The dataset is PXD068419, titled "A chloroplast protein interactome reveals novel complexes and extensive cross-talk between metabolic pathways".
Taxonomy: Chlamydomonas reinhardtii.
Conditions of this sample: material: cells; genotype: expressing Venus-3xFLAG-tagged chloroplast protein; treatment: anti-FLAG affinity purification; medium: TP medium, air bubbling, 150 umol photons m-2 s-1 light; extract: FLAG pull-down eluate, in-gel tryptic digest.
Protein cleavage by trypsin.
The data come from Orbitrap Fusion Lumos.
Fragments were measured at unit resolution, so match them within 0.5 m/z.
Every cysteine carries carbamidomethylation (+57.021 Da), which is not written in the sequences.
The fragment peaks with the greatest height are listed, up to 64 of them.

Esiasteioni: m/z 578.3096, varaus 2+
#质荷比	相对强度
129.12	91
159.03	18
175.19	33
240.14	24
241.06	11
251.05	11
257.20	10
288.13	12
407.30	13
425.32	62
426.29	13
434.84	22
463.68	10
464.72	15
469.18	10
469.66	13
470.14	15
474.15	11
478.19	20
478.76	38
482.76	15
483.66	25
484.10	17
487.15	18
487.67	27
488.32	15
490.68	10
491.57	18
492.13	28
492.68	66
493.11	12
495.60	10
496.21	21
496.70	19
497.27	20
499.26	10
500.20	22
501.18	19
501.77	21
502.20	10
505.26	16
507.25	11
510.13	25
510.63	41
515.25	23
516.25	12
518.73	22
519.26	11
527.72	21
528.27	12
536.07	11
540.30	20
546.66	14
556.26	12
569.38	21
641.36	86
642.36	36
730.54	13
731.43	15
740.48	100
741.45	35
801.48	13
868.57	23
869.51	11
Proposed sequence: TGEKVTDLHR
How sure: firm, 99%
PTMs: none | Formula: C48H82N16O17 | Theoretical neutral mass: 1154.6044 Da | Precursor error: +0.2 ppm | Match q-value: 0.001 | From protein: isoleucine--tRNA ligase (CHLRE_16g651750v5, A8J9F3) | Species: Chlamydomonas reinhardtii | Measured neutral mass: 1154.605 Da | Residues whose order the peaks leave open: T1-G2, L8-H9
Assigned peaks: y1 (175.19), y3 (425.32), y4 (540.30), y5 (641.36), y6 (740.48), y7 (868.57), y7^2 (434.84), b2 (159.03), b3 (288.13), b5 (515.25), b7 (731.43), y3-H2O (407.30), prec-H2O^2 (569.38), y3 iso1 (426.29), y5 iso1 (642.36), y6 iso1 (741.45), y7 iso1 (869.51)